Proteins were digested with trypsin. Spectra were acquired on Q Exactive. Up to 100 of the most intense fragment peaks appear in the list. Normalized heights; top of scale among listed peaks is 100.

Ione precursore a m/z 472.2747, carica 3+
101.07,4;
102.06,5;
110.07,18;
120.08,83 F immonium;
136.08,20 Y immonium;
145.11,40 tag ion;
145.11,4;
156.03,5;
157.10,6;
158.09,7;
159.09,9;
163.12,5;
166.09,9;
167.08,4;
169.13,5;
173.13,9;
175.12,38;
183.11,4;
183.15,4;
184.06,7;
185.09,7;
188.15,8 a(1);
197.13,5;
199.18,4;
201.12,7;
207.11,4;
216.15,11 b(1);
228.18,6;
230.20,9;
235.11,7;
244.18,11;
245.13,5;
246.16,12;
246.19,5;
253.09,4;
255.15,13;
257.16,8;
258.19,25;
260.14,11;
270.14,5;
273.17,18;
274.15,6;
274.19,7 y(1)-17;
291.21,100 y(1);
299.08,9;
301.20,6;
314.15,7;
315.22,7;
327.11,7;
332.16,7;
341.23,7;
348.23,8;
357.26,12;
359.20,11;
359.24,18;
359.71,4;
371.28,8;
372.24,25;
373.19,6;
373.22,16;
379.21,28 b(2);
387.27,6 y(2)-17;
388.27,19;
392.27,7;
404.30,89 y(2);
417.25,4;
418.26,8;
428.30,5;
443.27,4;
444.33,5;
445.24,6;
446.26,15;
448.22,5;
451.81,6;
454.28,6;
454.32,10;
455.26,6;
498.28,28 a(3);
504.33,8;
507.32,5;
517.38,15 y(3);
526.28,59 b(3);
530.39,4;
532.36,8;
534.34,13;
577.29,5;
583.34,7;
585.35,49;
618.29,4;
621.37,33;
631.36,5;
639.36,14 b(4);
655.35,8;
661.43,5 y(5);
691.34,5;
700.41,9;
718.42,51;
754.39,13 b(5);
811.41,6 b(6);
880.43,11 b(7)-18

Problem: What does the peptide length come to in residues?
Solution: Number of residues: 10.

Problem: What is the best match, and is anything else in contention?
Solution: (itraq4)-AYFLDGSLLK(itraq4) - confident

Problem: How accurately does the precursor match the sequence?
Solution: Taking 472.2777 as the calculated m/z, the error equals -6.3 ppm.